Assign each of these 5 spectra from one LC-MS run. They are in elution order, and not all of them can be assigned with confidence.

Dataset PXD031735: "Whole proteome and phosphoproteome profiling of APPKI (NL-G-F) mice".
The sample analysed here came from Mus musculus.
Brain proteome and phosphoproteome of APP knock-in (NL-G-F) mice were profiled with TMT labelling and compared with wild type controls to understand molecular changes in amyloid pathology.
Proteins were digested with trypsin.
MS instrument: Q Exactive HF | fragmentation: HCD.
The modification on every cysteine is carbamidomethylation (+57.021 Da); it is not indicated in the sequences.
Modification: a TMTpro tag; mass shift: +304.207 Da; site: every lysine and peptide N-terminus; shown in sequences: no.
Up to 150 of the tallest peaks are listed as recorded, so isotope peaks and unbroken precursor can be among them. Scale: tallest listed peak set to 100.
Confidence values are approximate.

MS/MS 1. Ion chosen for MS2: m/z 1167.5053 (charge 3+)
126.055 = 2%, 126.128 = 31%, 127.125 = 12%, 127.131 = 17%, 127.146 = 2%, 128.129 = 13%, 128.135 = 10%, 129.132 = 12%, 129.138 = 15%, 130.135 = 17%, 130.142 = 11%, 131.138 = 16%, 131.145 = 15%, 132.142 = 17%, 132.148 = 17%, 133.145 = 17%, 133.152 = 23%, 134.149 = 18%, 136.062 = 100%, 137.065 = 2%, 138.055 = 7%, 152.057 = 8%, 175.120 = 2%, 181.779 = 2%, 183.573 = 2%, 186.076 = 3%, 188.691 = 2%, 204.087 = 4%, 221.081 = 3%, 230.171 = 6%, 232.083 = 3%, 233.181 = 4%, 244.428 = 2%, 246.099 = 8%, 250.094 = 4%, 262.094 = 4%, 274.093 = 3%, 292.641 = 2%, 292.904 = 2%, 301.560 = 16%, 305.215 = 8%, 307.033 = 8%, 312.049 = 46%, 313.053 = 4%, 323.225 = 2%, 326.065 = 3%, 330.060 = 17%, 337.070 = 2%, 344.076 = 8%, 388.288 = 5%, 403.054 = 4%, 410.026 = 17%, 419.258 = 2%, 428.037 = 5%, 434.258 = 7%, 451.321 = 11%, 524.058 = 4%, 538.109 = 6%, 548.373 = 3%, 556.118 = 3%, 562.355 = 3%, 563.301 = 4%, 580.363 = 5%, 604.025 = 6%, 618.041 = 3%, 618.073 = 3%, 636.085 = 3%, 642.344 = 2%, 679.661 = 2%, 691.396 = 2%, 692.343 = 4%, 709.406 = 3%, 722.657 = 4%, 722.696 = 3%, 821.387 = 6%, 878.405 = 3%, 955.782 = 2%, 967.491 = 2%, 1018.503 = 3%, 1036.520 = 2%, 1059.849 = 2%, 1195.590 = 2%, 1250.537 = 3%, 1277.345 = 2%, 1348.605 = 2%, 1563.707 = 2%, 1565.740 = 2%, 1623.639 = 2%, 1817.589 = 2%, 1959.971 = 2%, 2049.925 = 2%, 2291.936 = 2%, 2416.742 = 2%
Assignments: 126.128 is reporter ion | 127.125 is reporter ion | 127.131 is reporter ion | 128.129 is reporter ion | 128.135 is reporter ion | 129.132 is reporter ion | 129.138 is reporter ion | 130.135 is reporter ion | 130.142 is reporter ion | 131.138 is reporter ion | 131.145 is reporter ion | 132.142 is reporter ion | 132.148 is reporter ion | 133.145 is reporter ion | 133.152 is reporter ion | 134.149 is reporter ion | 305.215 is tag ion | 434.258 is b1 | 451.321 is y1 | 562.355 is y2-H2O | 563.301 is b2 | 580.363 is y2 | 691.396 is y3-H2O | 692.343 is b3 | 709.406 is y3 | 821.387 is b4 | 878.405 is b5 | 967.491 is y5 | 1036.520 is y6-H3PO4 | 1250.537 is b9 | 1623.639 is b12
Plausible peptides:
* EEEEGGEGEEEDT[+79.9663]KES[+79.9663]EEEEK selected as M+1 | 90%
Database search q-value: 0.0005
Source protein: Neurofilament light polypeptide (Nefl, P08551)

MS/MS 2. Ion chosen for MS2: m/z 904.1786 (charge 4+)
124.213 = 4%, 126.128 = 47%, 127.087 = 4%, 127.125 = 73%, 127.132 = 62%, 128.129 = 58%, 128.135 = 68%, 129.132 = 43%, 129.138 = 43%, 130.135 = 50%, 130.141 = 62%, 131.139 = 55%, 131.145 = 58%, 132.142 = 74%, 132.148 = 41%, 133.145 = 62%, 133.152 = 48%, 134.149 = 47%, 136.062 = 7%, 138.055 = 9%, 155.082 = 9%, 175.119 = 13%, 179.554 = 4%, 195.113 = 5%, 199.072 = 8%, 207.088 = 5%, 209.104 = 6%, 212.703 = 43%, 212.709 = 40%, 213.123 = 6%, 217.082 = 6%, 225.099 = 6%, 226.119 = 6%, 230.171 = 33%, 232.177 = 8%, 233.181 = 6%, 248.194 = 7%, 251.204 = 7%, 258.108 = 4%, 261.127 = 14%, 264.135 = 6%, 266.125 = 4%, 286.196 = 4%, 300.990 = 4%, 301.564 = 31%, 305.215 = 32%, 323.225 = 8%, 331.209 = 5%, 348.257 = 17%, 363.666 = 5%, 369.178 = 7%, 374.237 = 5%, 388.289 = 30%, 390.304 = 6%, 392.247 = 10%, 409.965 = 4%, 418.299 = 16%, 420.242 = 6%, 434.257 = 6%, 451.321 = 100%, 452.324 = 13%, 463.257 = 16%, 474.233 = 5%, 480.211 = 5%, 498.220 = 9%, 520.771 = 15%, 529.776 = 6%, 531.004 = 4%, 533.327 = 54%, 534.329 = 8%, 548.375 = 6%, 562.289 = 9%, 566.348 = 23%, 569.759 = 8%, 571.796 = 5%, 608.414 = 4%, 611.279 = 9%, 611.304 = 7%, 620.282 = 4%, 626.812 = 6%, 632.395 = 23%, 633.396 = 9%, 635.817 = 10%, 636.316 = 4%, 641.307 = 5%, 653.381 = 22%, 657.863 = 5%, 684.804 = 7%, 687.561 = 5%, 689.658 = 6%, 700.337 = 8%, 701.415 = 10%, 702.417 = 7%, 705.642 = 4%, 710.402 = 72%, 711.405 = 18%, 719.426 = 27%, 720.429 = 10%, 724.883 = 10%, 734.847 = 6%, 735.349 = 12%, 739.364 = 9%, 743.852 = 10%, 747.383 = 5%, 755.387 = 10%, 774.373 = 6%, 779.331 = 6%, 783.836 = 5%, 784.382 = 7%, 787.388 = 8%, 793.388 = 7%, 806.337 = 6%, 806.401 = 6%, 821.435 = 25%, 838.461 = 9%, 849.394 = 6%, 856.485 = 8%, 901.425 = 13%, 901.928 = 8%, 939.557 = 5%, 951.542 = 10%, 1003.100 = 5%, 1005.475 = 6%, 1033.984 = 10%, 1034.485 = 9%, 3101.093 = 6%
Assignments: 126.128 is reporter ion | 127.087 is internal GP-CO | 127.125 is reporter ion | 127.132 is reporter ion | 128.129 is reporter ion | 128.135 is reporter ion | 129.132 is reporter ion | 129.138 is reporter ion | 130.135 is reporter ion | 130.141 is reporter ion | 131.139 is reporter ion | 131.145 is reporter ion | 132.142 is reporter ion | 132.148 is reporter ion | 133.145 is reporter ion | 133.152 is reporter ion | 134.149 is reporter ion | 155.082 is internal GP | 195.113 is internal PP | 199.072 is internal DT-H2O | 207.088 is internal SH-H2O | 209.104 is internal HA | 217.082 is internal DT | 225.099 is internal SH | 226.119 is internal AGP | 266.125 is internal HAG | 305.215 is tag ion | 369.178 is internal PPSS | 390.304 is a1 | 418.299 is b1 | 451.321 is y1 | 452.324 is y1+i | 463.257 is b6-H3PO4²⁺ | 498.220 is internal PPSSE | 520.771 is b7-H3PO4²⁺ | 533.327 is b2 | 534.329 is b2+i | 566.348 is y2 | 569.759 is b7²⁺ | 611.279 is b8-H2O²⁺ | 611.304 is internal PPSSEL | 620.282 is b8²⁺ | 632.395 is b3 | 633.396 is b3+i | 635.817 is b9-H3PO4²⁺ | 636.316 is b9-H3PO4²⁺+i | 653.381 is y3 | 684.804 is b9²⁺ | 700.337 is b10-H3PO4²⁺ | 701.415 is b4-H2O | 702.417 is b4-H2O+i | 710.402 is y4 | 711.405 is y4+i | 719.426 is b4 | 720.429 is b4+i | 724.883 is y11²⁺ | 743.852 is b11-H3PO4²⁺ | 783.836 is b11-H2O²⁺ | 793.388 is b12-H3PO4²⁺ | 821.435 is y5-NH3 | 838.461 is y5 | 856.485 is b5 | 901.425 is b14-H3PO4²⁺ | 901.928 is b14-H3PO4²⁺+i | 951.542 is y6 | 1005.475 is b6-H2O | 1033.984 is b17-H3PO4²⁺ | 1034.485 is b17-H3PO4²⁺+i
Plausible peptides:
* LDVSHS[+79.9663]DTEESVTDHAGPPSSELQGSDK selected as M+1 | 99%
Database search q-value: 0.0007
Source protein: 480-kDa ankyrinG (Ank3, W6PPR4)

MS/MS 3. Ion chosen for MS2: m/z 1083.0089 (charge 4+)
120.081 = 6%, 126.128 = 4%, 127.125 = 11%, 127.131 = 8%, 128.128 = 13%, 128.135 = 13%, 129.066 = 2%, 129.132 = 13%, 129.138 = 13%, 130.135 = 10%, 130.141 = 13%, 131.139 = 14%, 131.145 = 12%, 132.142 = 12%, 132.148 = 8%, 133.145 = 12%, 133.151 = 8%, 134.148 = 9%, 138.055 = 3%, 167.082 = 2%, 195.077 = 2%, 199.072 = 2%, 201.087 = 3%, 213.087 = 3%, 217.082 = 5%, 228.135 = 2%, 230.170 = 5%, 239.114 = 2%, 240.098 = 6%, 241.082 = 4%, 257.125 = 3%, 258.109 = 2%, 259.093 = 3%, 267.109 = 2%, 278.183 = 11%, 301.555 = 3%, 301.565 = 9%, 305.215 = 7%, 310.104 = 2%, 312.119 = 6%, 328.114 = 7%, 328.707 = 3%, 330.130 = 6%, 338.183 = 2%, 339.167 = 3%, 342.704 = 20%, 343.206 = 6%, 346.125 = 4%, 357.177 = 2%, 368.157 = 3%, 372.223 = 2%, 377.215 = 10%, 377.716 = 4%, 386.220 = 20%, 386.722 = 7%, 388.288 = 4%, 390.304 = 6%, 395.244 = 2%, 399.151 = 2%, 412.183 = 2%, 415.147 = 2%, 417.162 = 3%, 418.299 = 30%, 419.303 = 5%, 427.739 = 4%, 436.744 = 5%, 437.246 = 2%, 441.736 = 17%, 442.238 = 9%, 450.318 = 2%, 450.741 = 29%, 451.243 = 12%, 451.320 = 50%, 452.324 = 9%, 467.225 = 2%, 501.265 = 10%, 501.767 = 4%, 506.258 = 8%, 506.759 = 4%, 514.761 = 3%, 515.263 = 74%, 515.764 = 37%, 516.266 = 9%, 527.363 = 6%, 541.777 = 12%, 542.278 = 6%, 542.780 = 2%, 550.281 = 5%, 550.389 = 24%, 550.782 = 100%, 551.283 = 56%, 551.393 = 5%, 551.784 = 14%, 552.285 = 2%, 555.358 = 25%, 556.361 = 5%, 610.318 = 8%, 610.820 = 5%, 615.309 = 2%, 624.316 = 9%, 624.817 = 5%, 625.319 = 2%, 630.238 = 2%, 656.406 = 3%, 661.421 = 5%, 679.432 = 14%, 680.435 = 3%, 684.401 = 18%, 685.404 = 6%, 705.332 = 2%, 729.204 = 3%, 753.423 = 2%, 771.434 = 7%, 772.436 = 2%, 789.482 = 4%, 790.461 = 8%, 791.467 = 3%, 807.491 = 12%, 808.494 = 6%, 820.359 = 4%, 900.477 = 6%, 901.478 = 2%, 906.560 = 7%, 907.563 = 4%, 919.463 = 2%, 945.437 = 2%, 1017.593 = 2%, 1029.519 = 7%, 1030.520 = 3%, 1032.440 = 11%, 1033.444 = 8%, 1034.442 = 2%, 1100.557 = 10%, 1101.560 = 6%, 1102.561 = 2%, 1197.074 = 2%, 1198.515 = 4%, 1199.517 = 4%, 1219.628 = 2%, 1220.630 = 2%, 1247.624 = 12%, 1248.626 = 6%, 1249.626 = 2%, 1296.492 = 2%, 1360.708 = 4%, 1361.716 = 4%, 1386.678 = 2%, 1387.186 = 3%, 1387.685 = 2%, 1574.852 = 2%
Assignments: 120.081 is F immonium | 126.128 is reporter ion | 127.125 is reporter ion | 127.131 is reporter ion | 128.128 is reporter ion | 128.135 is reporter ion | 129.132 is reporter ion | 129.138 is reporter ion | 130.135 is reporter ion | 130.141 is reporter ion | 131.139 is reporter ion | 131.145 is reporter ion | 132.142 is reporter ion | 132.148 is reporter ion | 133.145 is reporter ion | 133.151 is reporter ion | 134.148 is reporter ion | 199.072 is internal ES-H2O | 201.087 is internal EA | 213.087 is internal PD | 217.082 is internal ES | 228.135 is internal QV | 239.114 is internal HE-CO | 240.098 is internal EQ-H2O | 241.082 is internal EE-H2O | 257.125 is internal QQ | 258.109 is internal EQ | 259.093 is internal EE | 267.109 is internal HE | 278.183 is b2²⁺ | 305.215 is tag ion | 312.119 is internal EEA-H2O | 328.114 is internal PDD | 330.130 is internal EEA | 339.167 is internal VQE-H2O | 342.704 is b3²⁺ | 343.206 is b3²⁺+i | 346.125 is internal ESE | 357.177 is internal VQE | 377.215 is b4-H2O²⁺ | 377.716 is b4-H2O²⁺+i | 386.220 is b4²⁺ | 386.722 is b4²⁺+i | 390.304 is a1 | 395.244 is y4-H2O²⁺ | 412.183 is internal PGEQ | 415.147 is internal PDDS | 417.162 is internal SEEA | 418.299 is b1 | 419.303 is b1+i | 441.736 is b5-H2O²⁺ | 442.238 is b5-H2O²⁺+i | 450.741 is b5²⁺ | 451.243 is b5²⁺+i | 451.320 is y1 | 452.324 is y1+i | 506.258 is b6-H2O²⁺ | 506.759 is b6-H2O²⁺+i | 515.263 is b6²⁺ | 515.764 is b6²⁺+i | 516.266 is b6²⁺+2i | 527.363 is a2 | 541.777 is b7-H2O²⁺ | 542.278 is b7-H2O²⁺+i | 542.780 is b7-H2O²⁺+2i | 550.389 is y2 | 550.782 is b7²⁺ | 551.283 is b7²⁺+i | 551.393 is y2+i | 551.784 is b7²⁺+2i | 552.285 is b7²⁺+3i | 555.358 is b2 | 556.361 is b2+i | 615.309 is b8-H2O²⁺ | 624.316 is b8²⁺ | 624.817 is b8²⁺+i | 625.319 is b8²⁺+2i | 630.238 is internal PDDSSQ | 656.406 is a3 | 661.421 is y3-H2O | 679.432 is y3 | 680.435 is y3+i | 684.401 is b3 | 685.404 is b3+i | 753.423 is b4-H2O | 771.434 is b4 | 772.436 is b4+i | 789.482 is y4-H2O | 790.461 is y4-NH3 | 791.467 is y4-NH3+i | 807.491 is y4 | 808.494 is y4+i | 900.477 is b5 | 901.478 is b5+i | 906.560 is y5 | 907.563 is y5+i | 919.463 is y13²⁺ | 1017.593 is y6-NH3 | 1029.519 is b6 | 1030.520 is b6+i | 1100.557 is b7 | 1101.560 is b7+i | 1102.561 is b7+2i | 1219.628 is a8 | 1220.630 is a8+i | 1247.624 is b8 | 1248.626 is b8+i | 1249.626 is b8+2i | 1360.708 is b9 | 1361.716 is b9+i
Plausible peptides:
* LHESEEAFIPDDSSQYRT[+79.9663]PS[+79.9663]PGEQQQVQEVK selected as M+2 | 35%
* LHESEEAFIPDDS[+79.9663]SQYRTPS[+79.9663]PGEQQQVQEVK selected as M+2 | 15%
* LHESEEAFIPDDSS[+79.9663]QYRTPS[+79.9663]PGEQQQVQEVK selected as M+2 | 10%
* LHESEEAFIPDDSSQY[+79.9663]RTPS[+79.9663]PGEQQQVQEVK selected as M+2 | 5%
* another sequence or form | 35%
The fragments leave the site open.

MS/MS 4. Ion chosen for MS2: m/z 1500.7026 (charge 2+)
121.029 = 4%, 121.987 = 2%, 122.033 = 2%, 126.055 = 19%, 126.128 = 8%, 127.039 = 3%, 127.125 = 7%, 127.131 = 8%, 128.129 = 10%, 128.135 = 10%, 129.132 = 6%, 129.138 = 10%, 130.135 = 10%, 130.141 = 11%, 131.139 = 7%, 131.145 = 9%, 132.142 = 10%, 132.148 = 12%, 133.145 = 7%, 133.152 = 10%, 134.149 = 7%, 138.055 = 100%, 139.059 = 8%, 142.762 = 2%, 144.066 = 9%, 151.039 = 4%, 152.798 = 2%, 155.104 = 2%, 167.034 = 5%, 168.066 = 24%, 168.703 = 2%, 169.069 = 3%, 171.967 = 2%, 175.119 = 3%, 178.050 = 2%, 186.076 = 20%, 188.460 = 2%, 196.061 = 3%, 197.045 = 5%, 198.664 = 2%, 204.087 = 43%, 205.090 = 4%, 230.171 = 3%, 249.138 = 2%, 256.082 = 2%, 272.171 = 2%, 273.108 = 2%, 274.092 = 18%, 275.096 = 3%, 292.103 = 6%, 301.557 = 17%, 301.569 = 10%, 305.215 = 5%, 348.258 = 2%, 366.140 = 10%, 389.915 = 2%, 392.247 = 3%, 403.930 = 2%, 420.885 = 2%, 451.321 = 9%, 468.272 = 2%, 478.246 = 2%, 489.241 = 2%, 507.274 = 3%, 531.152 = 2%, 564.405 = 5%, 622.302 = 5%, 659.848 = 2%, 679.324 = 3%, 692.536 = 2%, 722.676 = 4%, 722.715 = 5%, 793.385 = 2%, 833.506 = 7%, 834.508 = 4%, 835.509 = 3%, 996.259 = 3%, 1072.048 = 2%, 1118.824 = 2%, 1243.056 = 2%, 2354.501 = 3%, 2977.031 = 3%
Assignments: 126.128 is reporter ion | 127.125 is reporter ion | 127.131 is reporter ion | 128.129 is reporter ion | 128.135 is reporter ion | 129.132 is reporter ion | 129.138 is reporter ion | 130.135 is reporter ion | 130.141 is reporter ion | 131.139 is reporter ion | 131.145 is reporter ion | 132.142 is reporter ion | 132.148 is reporter ion | 133.145 is reporter ion | 133.152 is reporter ion | 134.149 is reporter ion | 305.215 is tag ion | 392.247 is b1 | 451.321 is y1 | 507.274 is b2 | 564.405 is y2 | 622.302 is b3 | 679.324 is b4 | 833.506 is y5 | 834.508 is y5+i | 835.509 is y5+2i
Plausible peptides:
* SDDGLSAASS[+79.9663]PEPGTS[+79.9663]ELPGDLK selected as M+2 | 25%
* SDDGLSAASS[+79.9663]PEPGT[+79.9663]SELPGDLK selected as M+2 | 15%
* SDDGLS[+79.9663]AASSPEPGTS[+79.9663]ELPGDLK selected as M+2 | 10%
* SDDGLSAAS[+79.9663]SPEPGTS[+79.9663]ELPGDLK selected as M+2 | 5%
* another sequence or form | 45%
The fragments leave the site open.

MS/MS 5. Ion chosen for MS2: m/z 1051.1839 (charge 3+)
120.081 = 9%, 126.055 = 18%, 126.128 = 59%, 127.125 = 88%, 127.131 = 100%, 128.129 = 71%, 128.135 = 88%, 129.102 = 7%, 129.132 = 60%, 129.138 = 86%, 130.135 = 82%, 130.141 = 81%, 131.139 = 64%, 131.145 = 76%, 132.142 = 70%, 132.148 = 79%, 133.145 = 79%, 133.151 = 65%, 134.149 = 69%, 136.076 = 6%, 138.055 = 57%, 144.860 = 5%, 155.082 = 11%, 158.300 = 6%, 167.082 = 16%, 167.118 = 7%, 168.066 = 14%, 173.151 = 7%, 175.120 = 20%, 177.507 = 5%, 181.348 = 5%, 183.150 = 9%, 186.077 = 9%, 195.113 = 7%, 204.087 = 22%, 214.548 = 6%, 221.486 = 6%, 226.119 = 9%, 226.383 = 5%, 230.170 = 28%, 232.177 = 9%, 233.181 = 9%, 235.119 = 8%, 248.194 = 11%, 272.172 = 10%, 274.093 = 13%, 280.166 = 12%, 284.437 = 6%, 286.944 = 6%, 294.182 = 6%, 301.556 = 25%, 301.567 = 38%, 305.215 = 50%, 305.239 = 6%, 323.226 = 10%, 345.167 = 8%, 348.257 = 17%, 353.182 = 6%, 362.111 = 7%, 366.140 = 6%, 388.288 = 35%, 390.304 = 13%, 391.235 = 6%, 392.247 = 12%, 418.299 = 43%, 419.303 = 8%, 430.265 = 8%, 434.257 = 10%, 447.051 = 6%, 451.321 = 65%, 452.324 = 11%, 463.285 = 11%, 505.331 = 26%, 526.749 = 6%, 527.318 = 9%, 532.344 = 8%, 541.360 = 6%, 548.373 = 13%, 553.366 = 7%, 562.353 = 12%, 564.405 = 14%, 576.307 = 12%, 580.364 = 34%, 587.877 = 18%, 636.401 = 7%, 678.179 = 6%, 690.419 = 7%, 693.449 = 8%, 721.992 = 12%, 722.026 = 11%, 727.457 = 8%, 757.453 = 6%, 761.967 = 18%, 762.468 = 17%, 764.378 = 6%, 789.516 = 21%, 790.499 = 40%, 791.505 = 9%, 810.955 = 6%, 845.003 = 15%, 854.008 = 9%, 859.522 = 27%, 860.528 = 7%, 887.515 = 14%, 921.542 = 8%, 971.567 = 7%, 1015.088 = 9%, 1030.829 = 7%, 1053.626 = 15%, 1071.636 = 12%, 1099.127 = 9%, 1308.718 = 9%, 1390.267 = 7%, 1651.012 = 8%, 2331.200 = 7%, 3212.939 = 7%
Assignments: 126.128 is reporter ion | 127.125 is reporter ion | 127.131 is reporter ion | 128.129 is reporter ion | 128.135 is reporter ion | 129.132 is reporter ion | 129.138 is reporter ion | 130.135 is reporter ion | 130.141 is reporter ion | 131.139 is reporter ion | 131.145 is reporter ion | 132.142 is reporter ion | 132.148 is reporter ion | 133.145 is reporter ion | 133.151 is reporter ion | 134.149 is reporter ion | 305.215 is tag ion | 362.111 is internal PS[+79.9663]P | 390.304 is a1 | 418.299 is b1 | 419.303 is b1+i | 430.265 is y5-H3PO4²⁺ | 451.321 is y1 | 452.324 is y1+i | 505.331 is b2 | 527.318 is y7-H3PO4²⁺ | 553.366 is b5²⁺ | 562.353 is y2-H2O | 576.307 is y7²⁺ | 580.364 is y2 | 587.877 is b6-H3PO4²⁺ | 636.401 is b7-H3PO4²⁺ | 693.449 is y3 | 790.499 is y4 | 791.505 is y4+i | 859.522 is y5-H3PO4 | 860.528 is y5-H3PO4+i | 1053.626 is y7-H3PO4
Plausible peptides:
* LSPAKS[+79.9663]PSLS[+79.9663]PS[+79.9663]PPS[+79.9663]PIEK | 75%
* LSPAKS[+79.9663]PS[+79.9663]LSPS[+79.9663]PPS[+79.9663]PIEK | 10%
* LSPAKS[+79.9663]PS[+79.9663]LS[+79.9663]PSPPS[+79.9663]PIEK | 10%
The fragments leave the site open.
Source protein: Microtubule-associated protein 1B (Map1b, P14873)